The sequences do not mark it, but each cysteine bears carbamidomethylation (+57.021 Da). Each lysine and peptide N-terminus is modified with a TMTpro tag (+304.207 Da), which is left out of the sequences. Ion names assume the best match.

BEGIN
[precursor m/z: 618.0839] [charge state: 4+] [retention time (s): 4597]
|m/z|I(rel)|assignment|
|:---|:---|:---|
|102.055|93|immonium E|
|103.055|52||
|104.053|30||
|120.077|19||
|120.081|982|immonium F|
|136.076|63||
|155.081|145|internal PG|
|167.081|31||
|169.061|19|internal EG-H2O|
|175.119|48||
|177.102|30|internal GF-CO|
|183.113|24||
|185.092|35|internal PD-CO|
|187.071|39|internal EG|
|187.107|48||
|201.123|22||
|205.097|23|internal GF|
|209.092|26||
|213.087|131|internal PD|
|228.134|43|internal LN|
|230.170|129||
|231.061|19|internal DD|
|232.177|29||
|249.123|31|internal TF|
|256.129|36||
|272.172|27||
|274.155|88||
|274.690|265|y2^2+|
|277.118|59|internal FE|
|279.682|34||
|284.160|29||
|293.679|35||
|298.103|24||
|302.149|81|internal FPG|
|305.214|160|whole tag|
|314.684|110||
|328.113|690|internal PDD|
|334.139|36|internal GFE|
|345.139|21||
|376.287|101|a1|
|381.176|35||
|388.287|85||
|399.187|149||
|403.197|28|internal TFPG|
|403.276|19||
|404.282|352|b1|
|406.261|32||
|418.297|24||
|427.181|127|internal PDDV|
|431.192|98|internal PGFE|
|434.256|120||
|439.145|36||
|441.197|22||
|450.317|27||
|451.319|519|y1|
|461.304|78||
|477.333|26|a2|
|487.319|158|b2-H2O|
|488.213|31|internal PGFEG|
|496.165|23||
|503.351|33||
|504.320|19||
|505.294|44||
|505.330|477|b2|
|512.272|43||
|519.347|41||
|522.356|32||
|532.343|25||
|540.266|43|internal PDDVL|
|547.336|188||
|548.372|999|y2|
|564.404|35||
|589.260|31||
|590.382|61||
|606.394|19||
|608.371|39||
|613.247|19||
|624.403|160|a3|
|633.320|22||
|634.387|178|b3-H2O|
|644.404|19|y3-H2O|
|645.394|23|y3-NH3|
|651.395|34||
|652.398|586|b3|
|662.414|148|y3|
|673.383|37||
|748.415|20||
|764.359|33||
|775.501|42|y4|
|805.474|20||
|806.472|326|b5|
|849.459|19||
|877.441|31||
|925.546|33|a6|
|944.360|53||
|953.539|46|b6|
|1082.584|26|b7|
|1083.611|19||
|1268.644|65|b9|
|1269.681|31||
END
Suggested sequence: VTFPGFEGEPDDVLNPK - confident
Chemical formula: C101[13C]14H175N21[15N]4O34; Monoisotopic mass: 2468.3084 Da; Share of listed intensity explained: 75%; Cleavages seen: 11 of 16; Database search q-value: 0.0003; Observed mass: 2468.306 Da; Residues the ladder does not order: P4-G5, G8-E9, P10-V13

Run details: The sample was sourced from Arabidopsis thaliana. Recorded for this sample: material: seedlings; medium: MS solid medium. Digestion was done with trypsin. These are HCD spectra acquired on Q Exactive HF.